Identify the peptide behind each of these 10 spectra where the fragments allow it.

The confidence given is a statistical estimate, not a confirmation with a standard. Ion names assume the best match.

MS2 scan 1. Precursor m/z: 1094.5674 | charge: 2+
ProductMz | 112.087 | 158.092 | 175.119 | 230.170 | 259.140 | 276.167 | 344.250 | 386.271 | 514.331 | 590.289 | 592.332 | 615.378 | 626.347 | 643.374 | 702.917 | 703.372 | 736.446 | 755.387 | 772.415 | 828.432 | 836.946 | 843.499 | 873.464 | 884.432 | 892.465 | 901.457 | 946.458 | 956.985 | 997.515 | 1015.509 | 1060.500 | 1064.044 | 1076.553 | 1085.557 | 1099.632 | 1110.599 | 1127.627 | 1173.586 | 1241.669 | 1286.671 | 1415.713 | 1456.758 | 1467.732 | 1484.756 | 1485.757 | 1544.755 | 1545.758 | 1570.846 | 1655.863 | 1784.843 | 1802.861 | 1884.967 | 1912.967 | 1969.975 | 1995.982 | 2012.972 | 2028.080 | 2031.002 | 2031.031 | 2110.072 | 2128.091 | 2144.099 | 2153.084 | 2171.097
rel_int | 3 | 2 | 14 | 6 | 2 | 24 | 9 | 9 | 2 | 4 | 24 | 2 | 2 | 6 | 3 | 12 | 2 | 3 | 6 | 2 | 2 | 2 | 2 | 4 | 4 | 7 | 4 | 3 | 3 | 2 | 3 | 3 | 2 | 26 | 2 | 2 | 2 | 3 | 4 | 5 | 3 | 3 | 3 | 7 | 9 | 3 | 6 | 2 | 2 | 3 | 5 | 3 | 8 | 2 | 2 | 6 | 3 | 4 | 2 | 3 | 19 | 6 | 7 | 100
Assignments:
- 1085.557: precursor-NH3++
- 276.167: y2+
- 175.119: y1+
- 703.372: y6+
- 1485.757: b11+ M+1
- 386.271: b1+
- 1484.756: b11+
- 901.457: b5+
- 230.170: whole tag
- 772.415: b4+
- 1545.758: y14+ M+1
- 643.374: b3+
- 1286.671: y12+
- 590.289: y5+
- 884.432: b5-NH3+
- 946.458: y9+
- 1241.669: b8+
- 1415.713: y13+
- 997.515: b6-NH3+
- 1060.500: y10+
- 1173.586: y11+
- 1456.758: a11+
- 1544.755: y14+
- 112.087: immonium R-NH3
- 1784.843: y16-NH3+
- 1467.732: b11-NH3+
- 755.387: b4-NH3+
- 158.092: y1-NH3+
- 615.378: a3+
- 259.140: y2-NH3+
- 1127.627: b7+
- 873.464: a5+
- 1995.982: b16-NH3+
- 626.347: b3-NH3+
- 1099.632: a7+
- 514.331: b2+
- 1110.599: b7-NH3+
Leading candidate: (tmt)-RQEEELLNGGEIGQETR picked at isotope +1
Confidence: 0.99
Modified residues: a TMT 6/10/11-plex tag on the N-terminus
Share of listed intensity explained: 46%
Bonds covered: 12 of 16
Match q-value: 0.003
Protein match: Aspartyl/glutamyl-tRNA(Asn/Gln) amidotransferase subunit B (gatB, P64201)

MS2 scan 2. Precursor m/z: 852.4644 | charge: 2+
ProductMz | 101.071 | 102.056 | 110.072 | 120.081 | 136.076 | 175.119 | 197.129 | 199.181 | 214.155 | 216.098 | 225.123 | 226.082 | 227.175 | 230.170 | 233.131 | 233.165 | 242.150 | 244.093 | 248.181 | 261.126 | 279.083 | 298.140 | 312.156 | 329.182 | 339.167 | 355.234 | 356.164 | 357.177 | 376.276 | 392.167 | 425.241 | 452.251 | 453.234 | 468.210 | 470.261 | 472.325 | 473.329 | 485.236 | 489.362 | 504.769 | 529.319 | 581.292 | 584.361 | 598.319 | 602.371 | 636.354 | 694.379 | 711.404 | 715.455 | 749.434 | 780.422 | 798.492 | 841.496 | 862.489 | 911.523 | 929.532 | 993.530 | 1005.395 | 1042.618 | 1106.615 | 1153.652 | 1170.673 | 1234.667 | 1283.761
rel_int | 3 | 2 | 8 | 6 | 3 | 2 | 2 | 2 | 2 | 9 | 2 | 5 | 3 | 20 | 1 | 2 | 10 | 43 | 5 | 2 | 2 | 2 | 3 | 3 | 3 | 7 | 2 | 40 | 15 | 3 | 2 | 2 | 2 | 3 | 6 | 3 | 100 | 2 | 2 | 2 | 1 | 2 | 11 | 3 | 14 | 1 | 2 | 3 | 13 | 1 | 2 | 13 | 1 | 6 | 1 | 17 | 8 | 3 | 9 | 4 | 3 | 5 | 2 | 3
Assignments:
- 473.329: y2+
- 244.093: b2+
- 357.177: b3+
- 230.170: whole tag
- 929.532: y6-CH4SO+
- 376.276: y1+
- 602.371: y3+
- 798.492: y5-CH4SO+
- 715.455: y4+
- 584.361: y3-H2O+
- 242.150: int(LQ)
- 216.098: a2+
- 1042.618: y7-CH4SO+
- 993.530: y6+
- 355.234: int(ILQ)
- 862.489: y5+
- 470.261: b4+
- 226.082: b2-H2O+
- 1170.673: y8-CH4SO+
- 1106.615: y7+
- 598.319: b5+
- 711.404: b6+
- 339.167: b3-H2O+
- 329.182: a3+
- 1283.761: y9-CH4SO+
- 392.167: int(LMM(ox))
- 227.175: int(IL)
- 101.071: immonium Q
- 581.292: b5-NH3+
- 214.155: int(LQ-CO)
- 102.056: immonium E
- 199.181: int(IL-CO)
- 1234.667: y8+
- 453.234: b4-NH3+
- 279.083: int(MM(ox))
- 694.379: b6-NH3+
- 452.251: b4-H2O+
- 261.126: int(M(ox)L)
- 233.131: int(M(ox)L-CO)
Leading candidate: NEILQLMM(ox)LEPK(tmt)
Confidence: 0.95
Modified residues: oxidation on M8 and a TMT 6/10/11-plex tag on K12
Share of listed intensity explained: 86%
Bonds covered: 10 of 11
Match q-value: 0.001

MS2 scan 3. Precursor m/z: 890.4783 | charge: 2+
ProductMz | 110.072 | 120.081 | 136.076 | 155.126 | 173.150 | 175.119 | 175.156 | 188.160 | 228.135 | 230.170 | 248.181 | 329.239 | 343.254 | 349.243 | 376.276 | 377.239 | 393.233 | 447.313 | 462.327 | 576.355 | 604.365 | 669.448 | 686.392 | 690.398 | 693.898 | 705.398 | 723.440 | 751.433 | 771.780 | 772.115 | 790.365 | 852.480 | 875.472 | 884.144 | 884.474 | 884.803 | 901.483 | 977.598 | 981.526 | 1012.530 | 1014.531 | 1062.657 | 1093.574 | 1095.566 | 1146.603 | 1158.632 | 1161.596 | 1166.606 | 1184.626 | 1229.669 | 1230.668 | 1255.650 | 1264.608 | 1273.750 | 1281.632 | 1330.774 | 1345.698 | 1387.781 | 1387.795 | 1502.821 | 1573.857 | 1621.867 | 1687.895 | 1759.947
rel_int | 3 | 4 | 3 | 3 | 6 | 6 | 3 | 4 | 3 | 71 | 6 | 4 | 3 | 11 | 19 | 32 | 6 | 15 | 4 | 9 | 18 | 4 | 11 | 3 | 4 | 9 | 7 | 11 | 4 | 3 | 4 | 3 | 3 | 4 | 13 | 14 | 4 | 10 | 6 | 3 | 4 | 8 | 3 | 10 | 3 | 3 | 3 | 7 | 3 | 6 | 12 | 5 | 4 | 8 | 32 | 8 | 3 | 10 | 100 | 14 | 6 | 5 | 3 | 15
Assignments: no ion series assigned
Leading candidate: no confident match

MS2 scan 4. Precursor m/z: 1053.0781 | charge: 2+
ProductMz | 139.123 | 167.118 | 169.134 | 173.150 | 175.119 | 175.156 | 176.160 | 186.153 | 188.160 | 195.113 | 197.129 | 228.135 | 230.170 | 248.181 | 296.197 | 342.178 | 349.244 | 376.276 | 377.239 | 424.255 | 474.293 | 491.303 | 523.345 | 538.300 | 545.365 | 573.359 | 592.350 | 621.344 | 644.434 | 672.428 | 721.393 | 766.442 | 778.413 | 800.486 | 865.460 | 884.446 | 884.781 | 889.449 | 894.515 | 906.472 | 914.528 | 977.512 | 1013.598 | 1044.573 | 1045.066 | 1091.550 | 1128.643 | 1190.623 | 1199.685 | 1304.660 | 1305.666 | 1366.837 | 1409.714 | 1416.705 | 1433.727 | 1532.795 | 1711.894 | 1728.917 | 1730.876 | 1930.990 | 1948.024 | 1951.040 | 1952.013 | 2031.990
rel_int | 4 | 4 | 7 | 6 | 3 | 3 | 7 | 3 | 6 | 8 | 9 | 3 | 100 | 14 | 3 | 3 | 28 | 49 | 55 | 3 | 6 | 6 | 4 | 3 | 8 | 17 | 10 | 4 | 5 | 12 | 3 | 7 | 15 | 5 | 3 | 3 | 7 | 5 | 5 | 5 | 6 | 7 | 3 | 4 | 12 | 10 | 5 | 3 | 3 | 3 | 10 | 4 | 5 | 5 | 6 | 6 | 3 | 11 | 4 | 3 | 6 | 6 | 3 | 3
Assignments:
- 230.170: whole tag
- 377.239: b1+
- 376.276: y1+
- 349.244: a1+
- 573.359: b3+
- 778.413: y5+
- 672.428: b4+
- 592.350: y3+
- 1305.666: y10+ M+1
- 1091.550: y8+
- 197.129: int(PV)
- 545.365: a3+
- 169.134: int(PV-CO)
- 977.512: y7+
- 914.528: b6+
- 491.303: y2+
- 474.293: b2+
- 906.472: y6+
- 889.449: y6-NH3+
- 800.486: b5+
- 644.434: a4+
- 1190.623: y9+
- 296.197: int(PVV)
- 342.178: int(VQN)
- 1304.660: y10+
- 1013.598: b7+
- 424.255: int(PVVQ)
- 228.135: int(VQ)
- 538.300: int(PVVQN)
- 721.393: y4+
Leading candidate: (tmt)-FPVVQNVNAQGETDK(tmt) picked at isotope +1
Confidence: 0.99
Modified residues: a TMT 6/10/11-plex tag on the N-terminus and a TMT 6/10/11-plex tag on K15
Share of listed intensity explained: 69%
Bonds covered: 14 of 14
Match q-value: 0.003

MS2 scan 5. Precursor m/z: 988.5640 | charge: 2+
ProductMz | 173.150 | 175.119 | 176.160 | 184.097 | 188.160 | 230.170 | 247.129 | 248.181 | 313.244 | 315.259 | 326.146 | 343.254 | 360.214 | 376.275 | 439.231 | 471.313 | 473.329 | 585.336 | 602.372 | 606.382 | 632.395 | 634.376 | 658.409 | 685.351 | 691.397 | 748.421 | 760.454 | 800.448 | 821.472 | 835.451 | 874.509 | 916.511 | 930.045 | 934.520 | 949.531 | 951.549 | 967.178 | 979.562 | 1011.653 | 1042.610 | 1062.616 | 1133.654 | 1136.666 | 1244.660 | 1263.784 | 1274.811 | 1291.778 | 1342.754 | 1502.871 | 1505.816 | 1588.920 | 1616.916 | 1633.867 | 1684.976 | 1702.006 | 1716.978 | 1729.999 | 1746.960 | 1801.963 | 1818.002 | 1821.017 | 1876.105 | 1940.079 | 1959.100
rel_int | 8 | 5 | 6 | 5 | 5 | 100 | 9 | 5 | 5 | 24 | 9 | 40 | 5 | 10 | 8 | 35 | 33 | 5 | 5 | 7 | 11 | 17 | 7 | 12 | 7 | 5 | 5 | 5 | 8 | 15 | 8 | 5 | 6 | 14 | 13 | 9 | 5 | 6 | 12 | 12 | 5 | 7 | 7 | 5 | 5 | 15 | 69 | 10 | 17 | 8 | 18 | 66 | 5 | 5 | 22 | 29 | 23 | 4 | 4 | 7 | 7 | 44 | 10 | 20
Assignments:
- 230.170: whole tag
- 343.254: b1+
- 471.313: b2+
- 315.259: a1+
- 634.376: b3+
- 835.451: b6+
- 934.520: b7+
- 1042.610: y6+
- 1342.754: y10+
- 376.275: y1+
- 326.146: int(PNN)
- 1505.816: y11+
- 439.231: int(PNNI)
- 691.397: b4+
- 606.382: a3+
- 979.562: precursor-H2O++
- 1633.867: y12+
- 916.511: b7-H2O+
- 748.421: b5+
Leading candidate: (tmt)-IQYGGSVK(succ)PNNIK(tmt)
Confidence: 0.30

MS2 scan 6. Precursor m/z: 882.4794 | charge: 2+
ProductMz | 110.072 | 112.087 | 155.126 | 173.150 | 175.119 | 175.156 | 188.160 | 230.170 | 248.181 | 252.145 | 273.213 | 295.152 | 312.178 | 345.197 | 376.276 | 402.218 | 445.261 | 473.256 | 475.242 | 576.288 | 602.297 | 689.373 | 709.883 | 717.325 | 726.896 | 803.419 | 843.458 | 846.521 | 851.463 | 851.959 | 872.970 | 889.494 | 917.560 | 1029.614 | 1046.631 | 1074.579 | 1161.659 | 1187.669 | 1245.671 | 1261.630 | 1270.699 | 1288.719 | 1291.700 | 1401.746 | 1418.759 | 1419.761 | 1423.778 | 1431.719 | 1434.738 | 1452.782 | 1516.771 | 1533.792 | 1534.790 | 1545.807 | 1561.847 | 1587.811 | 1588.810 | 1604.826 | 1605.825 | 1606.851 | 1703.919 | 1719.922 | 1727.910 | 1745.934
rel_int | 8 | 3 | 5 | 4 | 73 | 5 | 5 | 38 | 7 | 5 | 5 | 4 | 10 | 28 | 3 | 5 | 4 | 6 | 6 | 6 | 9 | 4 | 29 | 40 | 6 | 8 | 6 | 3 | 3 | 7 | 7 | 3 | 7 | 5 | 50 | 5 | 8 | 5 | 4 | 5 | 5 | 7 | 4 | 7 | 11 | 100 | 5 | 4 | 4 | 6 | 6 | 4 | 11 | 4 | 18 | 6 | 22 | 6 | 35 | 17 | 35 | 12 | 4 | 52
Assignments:
- 1419.761: y10+ M+1
- 175.119: y1+
- 1046.631: y6+
- 717.325: b5+
- 230.170: whole tag
- 709.883: y10++
- 345.197: b1+
- 1418.759: y10+
- 312.178: y2+
- 602.297: b4+
- 1161.659: y7+
- 110.072: immonium H
- 1288.719: b8+
- 872.970: precursor-H2O++
- 576.288: y4+
- 475.242: y3+
- 473.256: b3+
- 1074.579: b6+
- 402.218: b2+
- 1187.669: b7+
- 1270.699: b8-H2O+
- 445.261: a3+
- 295.152: y2-NH3+
- 689.373: y5+
- 112.087: immonium R-NH3
Leading candidate: (tmt)-DGAEDK(tmt)LTYHR picked at isotope +1
Confidence: 0.99
Modified residues: a TMT 6/10/11-plex tag on the N-terminus and a TMT 6/10/11-plex tag on K6
Share of listed intensity explained: 57%
Bonds covered: 10 of 10
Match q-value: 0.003

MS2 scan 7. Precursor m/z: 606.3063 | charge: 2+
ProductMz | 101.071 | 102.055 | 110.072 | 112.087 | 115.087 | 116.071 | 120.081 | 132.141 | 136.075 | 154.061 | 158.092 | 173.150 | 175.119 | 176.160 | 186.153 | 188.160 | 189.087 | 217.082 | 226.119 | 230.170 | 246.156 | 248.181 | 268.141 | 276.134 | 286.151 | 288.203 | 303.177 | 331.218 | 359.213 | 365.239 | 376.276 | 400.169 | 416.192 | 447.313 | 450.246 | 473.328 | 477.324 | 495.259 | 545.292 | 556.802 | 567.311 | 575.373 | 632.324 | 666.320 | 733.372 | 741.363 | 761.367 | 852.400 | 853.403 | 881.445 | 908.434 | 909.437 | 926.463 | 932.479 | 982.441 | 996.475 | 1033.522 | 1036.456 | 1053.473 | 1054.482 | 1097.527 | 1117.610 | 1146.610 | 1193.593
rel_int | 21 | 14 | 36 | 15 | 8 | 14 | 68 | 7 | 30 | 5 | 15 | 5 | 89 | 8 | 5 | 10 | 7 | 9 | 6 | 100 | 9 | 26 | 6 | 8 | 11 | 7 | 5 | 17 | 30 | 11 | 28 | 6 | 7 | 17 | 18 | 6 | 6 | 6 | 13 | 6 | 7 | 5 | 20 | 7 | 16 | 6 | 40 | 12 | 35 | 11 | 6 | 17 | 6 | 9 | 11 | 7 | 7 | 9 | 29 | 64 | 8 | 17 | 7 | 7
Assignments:
- 230.170: whole tag
- 175.119: y1+
- 120.081: immonium F
- 761.367: b4+
- 853.403: y6+ M+1
- 359.213: b1+
- 101.071: immonium Q
- 632.324: b3+
- 450.246: y3+
- 331.218: a1+
- 909.437: b5+ M+1
- 733.372: a4+
- 112.087: immonium R-NH3
- 158.092: y1-NH3+
- 102.055: immonium E
- 545.292: b2+
- 852.400: y6+
- 286.151: y2-NH3+
- 666.320: y5+
- 908.434: b5+
- 303.177: y2+
Leading candidate: (tmt)-EWSEFQR picked at isotope +1
Confidence: 0.99
Modified residues: a TMT 6/10/11-plex tag on the N-terminus
Share of listed intensity explained: 53%
Bonds covered: 6 of 6
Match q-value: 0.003
Protein match: Arsenate reductase (arsC, P0A006)

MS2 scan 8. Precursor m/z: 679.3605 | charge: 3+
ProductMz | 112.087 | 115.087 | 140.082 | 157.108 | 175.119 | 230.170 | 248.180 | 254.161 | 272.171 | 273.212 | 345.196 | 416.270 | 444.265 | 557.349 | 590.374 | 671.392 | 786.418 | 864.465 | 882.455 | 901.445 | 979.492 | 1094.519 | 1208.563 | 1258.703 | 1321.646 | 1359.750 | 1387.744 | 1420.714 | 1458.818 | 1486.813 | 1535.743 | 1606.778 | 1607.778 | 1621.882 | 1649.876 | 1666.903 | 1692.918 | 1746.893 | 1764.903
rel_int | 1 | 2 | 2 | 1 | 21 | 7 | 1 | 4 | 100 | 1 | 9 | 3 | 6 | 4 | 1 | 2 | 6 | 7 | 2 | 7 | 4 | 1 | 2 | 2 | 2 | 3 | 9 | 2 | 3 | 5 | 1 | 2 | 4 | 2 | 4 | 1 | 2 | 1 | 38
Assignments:
- 272.171: y2+
- 1764.903: b11+
- 175.119: y1+
- 345.196: b1+
- 1387.744: b8+
- 230.170: whole tag
- 901.445: b6+
- 786.418: b5+
- 444.265: b2+
- 1486.813: b9+
- 557.349: b3+
- 1649.876: b10+
- 254.161: y2-H2O+
- 1359.750: a8+
- 416.270: a2+
- 1458.818: a9+
- 1258.703: b7+
- 671.392: b4+
- 1621.882: a10+
- 112.087: immonium R-NH3
- 1746.893: b11-H2O+
- 157.108: y1-H2O+
Leading candidate: (tmt)-DVLNN(deam)DK(tmt)EVYDPR
Confidence: 0.98
Modified residues: a TMT 6/10/11-plex tag on the N-terminus, deamidation on N5 and a TMT 6/10/11-plex tag on K7
Share of listed intensity explained: 86%
Bonds covered: 12 of 12
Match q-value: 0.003
Protein match: Fructose-bisphosphate aldolase (fba, P67477)

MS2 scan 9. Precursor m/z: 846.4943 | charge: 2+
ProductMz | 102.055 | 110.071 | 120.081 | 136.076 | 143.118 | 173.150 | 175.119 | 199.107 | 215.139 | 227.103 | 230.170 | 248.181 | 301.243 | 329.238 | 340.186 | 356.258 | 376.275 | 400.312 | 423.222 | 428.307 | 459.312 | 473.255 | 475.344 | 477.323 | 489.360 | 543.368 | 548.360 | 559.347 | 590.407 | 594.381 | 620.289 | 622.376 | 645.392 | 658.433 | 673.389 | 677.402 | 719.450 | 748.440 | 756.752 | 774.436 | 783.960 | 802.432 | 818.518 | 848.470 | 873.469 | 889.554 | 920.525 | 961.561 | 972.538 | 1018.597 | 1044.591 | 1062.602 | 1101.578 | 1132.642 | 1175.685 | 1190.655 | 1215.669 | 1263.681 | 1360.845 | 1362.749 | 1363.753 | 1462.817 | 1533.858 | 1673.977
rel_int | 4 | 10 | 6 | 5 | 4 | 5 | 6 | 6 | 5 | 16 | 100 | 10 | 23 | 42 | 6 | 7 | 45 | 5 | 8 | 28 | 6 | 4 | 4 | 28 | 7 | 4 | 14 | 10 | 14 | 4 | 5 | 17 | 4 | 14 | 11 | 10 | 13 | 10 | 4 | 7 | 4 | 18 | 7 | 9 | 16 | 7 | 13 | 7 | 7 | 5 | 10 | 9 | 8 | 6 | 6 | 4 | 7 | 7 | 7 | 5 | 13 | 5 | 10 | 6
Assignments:
- 230.170: whole tag
- 376.275: y1+
- 329.238: b1+
- 477.323: y2+
- 428.307: b2+
- 301.243: a1+
- 802.432: b5+
- 873.469: b6+
- 590.407: y3+
- 1363.753: y10+ M+1
- 719.450: y4+
- 673.389: b4+
- 559.347: b3+
- 1101.578: b8+
- 818.518: y5+
- 972.538: b7+
- 889.554: y6+
- 1263.681: y9+
- 774.436: a5+
- 459.312: y2-H2O+
- 1132.642: y8+
- 1362.749: y10+
- 400.312: a2+
- 215.139: int(LT)
- 1018.597: y7+
- 102.055: immonium E
- 645.392: a4+
Leading candidate: (tmt)-VVMNEAVELTK(tmt) picked at isotope +1
Confidence: 0.99
Modified residues: a TMT 6/10/11-plex tag on the N-terminus and a TMT 6/10/11-plex tag on K11
Share of listed intensity explained: 61%
Bonds covered: 10 of 10
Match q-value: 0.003
Protein match: Transcription antitermination protein NusB (nusB, P65577)

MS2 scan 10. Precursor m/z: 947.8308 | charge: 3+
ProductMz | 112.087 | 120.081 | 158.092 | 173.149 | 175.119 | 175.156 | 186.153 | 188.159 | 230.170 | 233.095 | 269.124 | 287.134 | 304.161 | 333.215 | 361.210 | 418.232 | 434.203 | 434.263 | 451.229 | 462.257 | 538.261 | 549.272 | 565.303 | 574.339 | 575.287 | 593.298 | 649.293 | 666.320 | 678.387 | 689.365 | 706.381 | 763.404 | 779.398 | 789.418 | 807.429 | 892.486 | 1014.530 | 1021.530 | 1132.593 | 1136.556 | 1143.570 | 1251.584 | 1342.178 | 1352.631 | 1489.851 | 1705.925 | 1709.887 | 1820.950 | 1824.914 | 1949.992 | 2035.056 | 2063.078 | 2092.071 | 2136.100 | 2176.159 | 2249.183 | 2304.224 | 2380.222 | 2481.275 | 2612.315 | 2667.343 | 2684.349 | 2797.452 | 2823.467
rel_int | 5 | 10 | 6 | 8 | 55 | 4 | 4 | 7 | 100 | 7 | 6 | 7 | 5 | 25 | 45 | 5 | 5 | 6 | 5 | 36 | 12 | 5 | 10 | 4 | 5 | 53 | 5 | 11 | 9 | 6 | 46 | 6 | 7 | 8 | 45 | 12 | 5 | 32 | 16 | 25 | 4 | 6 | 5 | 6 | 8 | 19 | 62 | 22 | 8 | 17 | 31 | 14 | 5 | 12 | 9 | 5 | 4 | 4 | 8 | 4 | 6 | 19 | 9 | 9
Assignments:
- 230.170: whole tag
- 175.119: y1+
- 593.298: b3+
- 706.381: b4+
- 807.429: b5+
- 361.210: b1+
- 462.257: b2+
- 333.215: a1+
- 1132.593: b8+
- 538.261: y4+
- 565.303: a3+
- 120.081: immonium F
- 678.387: a4+
- 1489.851: b9+
- 789.418: b5-H2O+
- 233.095: int(TM)
- 287.134: y2-NH3+
- 158.092: y1-NH3+
- 434.263: a2+
- 434.203: y3-NH3+
- 112.087: immonium R-NH3
- 575.287: b3-H2O+
- 451.229: y3+
- 304.161: y2+
Leading candidate: (tmt)-MTMITPIDK(tmt)NDDELLNSFER picked at isotope +1
Confidence: 0.85
Modified residues: a TMT 6/10/11-plex tag on the N-terminus and a TMT 6/10/11-plex tag on K9
Share of listed intensity explained: 55%
Bonds covered: 11 of 19
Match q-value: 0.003

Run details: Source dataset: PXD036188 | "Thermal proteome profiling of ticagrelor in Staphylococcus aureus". Sample species: Staphylococcus aureus. Two-dimensional thermal proteome profiling (temperature and ticagrelor concentration) was used to find proteins whose stability or abundance changes when Staphylococcus aureus lysate or live cells are exposed to the antiplatelet drug ticagrelor. This was part of a study of drug combinations in Gram-positive bacteria, where ticagrelor synergised with cationic antibiotics. Digestion was done with trypsin. For these measurements the instrument was Q Exactive.